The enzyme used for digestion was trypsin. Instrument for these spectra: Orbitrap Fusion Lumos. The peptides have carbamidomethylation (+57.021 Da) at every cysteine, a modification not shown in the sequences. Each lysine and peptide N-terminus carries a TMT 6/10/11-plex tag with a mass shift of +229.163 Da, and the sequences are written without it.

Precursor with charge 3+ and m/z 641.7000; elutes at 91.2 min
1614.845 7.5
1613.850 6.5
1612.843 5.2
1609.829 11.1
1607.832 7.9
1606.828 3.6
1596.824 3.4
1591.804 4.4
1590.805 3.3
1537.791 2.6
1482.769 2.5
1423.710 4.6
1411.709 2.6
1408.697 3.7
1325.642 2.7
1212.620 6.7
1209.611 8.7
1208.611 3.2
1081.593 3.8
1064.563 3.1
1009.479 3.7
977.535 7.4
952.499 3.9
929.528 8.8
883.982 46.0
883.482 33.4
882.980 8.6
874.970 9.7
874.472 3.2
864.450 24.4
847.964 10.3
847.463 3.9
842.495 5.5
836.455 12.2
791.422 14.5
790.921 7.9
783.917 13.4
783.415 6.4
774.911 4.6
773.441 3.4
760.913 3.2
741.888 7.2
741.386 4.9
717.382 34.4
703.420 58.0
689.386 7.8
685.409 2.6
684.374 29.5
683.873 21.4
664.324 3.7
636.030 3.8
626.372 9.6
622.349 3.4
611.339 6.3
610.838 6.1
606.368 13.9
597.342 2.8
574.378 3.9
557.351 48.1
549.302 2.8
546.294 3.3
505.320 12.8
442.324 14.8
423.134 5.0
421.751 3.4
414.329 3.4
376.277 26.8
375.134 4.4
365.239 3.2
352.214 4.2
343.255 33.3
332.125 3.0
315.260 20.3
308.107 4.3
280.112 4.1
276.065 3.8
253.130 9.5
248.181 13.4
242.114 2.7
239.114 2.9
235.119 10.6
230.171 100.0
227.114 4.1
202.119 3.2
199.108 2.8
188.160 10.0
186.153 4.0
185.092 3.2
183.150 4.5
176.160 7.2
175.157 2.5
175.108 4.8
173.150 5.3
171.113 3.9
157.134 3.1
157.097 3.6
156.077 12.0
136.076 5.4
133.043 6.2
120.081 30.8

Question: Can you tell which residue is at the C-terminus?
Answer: That is lysine (K).

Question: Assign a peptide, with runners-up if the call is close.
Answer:
- LVDCFISRPTEK [0.99]

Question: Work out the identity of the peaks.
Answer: 230.171 (whole tag), 703.420 (y(4)), 557.351 (b(3)), 717.382 (b(4)), 343.255 (b(1)), 120.081 (immonium F), 684.374 (y(9)^2 13C), 376.277 (y(1)), 864.450 (b(5)), 683.873 (y(9)^2), 315.260 (a(1)), 442.324 (b(2)), 791.422 (y(11)^2 13C), 606.368 (y(3)), 505.320 (y(2)), 836.455 (a(5)), 929.528 (y(6)-17), 790.921 (y(11)^2), 689.386 (a(4)), 977.535 (b(6)), 741.888 (y(10)^2 13C), 611.339 (b(8)^2 13C), 133.043 (immonium C(cam)), 610.838 (b(8)^2), 842.495 (y(5)-17), 423.134 (int(DCF)), 741.386 (y(10)^2), 375.134 (int(VDC)), 352.214 (y(4)^2), 414.329 (a(2)), 421.751 (y(5)-17^2), 1064.563 (b(7)), 685.409 (y(4)-18)

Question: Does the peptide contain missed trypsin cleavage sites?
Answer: No.

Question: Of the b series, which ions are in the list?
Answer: b1, b2, b3, b4, b5, b6, b7 and b8.

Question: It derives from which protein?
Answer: Gap junction beta-6 protein (Gjb6, P70689), residues 177 to 188.